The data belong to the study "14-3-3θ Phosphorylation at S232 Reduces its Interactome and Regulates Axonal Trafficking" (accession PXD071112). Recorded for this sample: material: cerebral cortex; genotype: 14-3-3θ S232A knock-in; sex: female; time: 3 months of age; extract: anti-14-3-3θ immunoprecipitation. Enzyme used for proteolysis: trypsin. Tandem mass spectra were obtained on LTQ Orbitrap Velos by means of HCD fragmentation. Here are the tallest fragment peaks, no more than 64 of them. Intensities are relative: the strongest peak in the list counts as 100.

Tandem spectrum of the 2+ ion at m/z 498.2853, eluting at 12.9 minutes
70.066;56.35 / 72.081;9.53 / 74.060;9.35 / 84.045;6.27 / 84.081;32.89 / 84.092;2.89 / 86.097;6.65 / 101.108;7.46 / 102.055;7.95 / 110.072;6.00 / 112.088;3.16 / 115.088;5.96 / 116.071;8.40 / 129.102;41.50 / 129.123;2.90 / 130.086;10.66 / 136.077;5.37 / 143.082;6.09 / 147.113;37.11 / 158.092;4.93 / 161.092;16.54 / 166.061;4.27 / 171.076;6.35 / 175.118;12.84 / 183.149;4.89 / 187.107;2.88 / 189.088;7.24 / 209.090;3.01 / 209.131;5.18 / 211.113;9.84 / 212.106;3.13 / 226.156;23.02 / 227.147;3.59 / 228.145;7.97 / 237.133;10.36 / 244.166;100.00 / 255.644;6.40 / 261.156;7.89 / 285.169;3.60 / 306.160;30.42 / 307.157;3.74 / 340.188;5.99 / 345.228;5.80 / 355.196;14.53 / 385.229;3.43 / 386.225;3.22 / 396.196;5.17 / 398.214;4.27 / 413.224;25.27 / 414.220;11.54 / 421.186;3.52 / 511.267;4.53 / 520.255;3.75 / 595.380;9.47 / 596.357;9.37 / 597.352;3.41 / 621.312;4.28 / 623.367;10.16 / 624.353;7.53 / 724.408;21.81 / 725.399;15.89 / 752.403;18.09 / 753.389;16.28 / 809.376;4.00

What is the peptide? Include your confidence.
ARGQPLEPK
ID confidence: 0.99
Other candidates: none

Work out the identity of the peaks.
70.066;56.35 immonium P / 72.081;9.53 unassigned / 74.060;9.35 unassigned / 84.045;6.27 immonium E-H2O / 84.081;32.89 immonium K-NH3 / 84.092;2.89 unassigned / 86.097;6.65 immonium L/I / 101.108;7.46 immonium K / 102.055;7.95 immonium E / 110.072;6.00 unassigned / 112.088;3.16 immonium R-NH3 / 115.088;5.96 unassigned / 116.071;8.40 unassigned / 129.102;41.50 y1-H2O / 129.123;2.90 unassigned / 130.086;10.66 y1-NH3 / 136.077;5.37 unassigned / 143.082;6.09 unassigned / 147.113;37.11 y1 / 158.092;4.93 unassigned / 161.092;16.54 unassigned / 166.061;4.27 unassigned / 171.076;6.35 unassigned / 175.118;12.84 unassigned / 183.149;4.89 unassigned / 187.107;2.88 unassigned / 189.088;7.24 unassigned / 209.090;3.01 unassigned / 209.131;5.18 unassigned / 211.113;9.84 unassigned / 212.106;3.13 unassigned / 226.156;23.02 y2-H2O / 227.147;3.59 unassigned / 228.145;7.97 b2 / 237.133;10.36 unassigned / 244.166;100.00 y2 / 255.644;6.40 b5(2+) / 261.156;7.89 unassigned / 285.169;3.60 b3 / 306.160;30.42 unassigned / 307.157;3.74 unassigned / 340.188;5.99 int PLE / 345.228;5.80 unassigned / 355.196;14.53 y3-H2O / 385.229;3.43 a4 / 386.225;3.22 unassigned / 396.196;5.17 b4-NH3 / 398.214;4.27 unassigned / 413.224;25.27 b4 / 414.220;11.54 unassigned / 421.186;3.52 unassigned / 511.267;4.53 unassigned / 520.255;3.75 unassigned / 595.380;9.47 unassigned / 596.357;9.37 unassigned / 597.352;3.41 unassigned / 621.312;4.28 unassigned / 623.367;10.16 b6 / 624.353;7.53 unassigned / 724.408;21.81 a7 / 725.399;15.89 unassigned / 752.403;18.09 b7 / 753.389;16.28 unassigned / 809.376;4.00 unassigned

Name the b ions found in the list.
b2, b3, b4, b5, b6 and b7.

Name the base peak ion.
m/z 244.166 corresponds to y2, i.e. the last 2 residues (PK), charge 1+.